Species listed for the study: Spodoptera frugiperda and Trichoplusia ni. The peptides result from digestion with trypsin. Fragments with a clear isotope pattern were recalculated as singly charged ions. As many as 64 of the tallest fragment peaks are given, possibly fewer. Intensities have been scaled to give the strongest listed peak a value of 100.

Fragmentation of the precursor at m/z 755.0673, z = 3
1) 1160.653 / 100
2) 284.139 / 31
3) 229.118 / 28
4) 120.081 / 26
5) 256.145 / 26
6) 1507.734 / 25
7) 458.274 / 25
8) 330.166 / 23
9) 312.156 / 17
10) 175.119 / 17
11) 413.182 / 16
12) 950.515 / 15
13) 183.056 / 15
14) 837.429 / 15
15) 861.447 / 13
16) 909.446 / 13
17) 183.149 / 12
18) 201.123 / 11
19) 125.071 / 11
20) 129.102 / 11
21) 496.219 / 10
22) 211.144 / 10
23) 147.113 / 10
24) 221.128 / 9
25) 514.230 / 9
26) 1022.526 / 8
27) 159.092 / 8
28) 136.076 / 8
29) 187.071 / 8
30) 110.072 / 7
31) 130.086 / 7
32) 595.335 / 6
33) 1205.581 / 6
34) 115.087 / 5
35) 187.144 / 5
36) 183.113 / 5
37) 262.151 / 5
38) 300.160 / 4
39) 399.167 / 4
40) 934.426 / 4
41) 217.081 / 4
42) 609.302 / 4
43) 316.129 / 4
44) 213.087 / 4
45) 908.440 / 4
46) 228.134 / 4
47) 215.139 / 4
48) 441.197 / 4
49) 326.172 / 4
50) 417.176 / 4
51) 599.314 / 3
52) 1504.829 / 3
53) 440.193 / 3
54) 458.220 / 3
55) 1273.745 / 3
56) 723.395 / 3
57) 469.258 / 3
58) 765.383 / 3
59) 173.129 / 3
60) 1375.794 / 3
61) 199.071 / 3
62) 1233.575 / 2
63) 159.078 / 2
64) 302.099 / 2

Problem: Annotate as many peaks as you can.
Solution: 175.12 is y1 +R, 262.15 is y2 +S, 458.27 is y4 +PV, 595.34 is y5 +H, 723.40 is y6 +Q, 837.43 is y7 +N, 950.52 is y8 +L, 1160.65 is y10 +PI, 1273.75 is y11 +L, 229.12 is b2 +LD, 330.17 is b3 +T, 221.13 is y4-NH3^2, 312.16 is b3-H2O, 201.12 is a2, 183.15 is int. LP-CO, 187.14 is int. TL-CO, 199.07 is int. DT-H2O, 211.14 is int. LP, 215.14 is int. TL, 217.08 is int. DT, 228.13 is int. LN, 256.15 is int. PW-CO, 284.14 is int. PW, 316.13 is int. WE, 399.17 is int. WET-H2O, 413.18 is int. PWE, 417.18 is int. WET, 514.23 is int. PWET, 110.07 is imm H, 120.08 is imm F, 159.09 is imm W

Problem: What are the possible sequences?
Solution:
  LDTFPWETLPILNQHPVSR 99%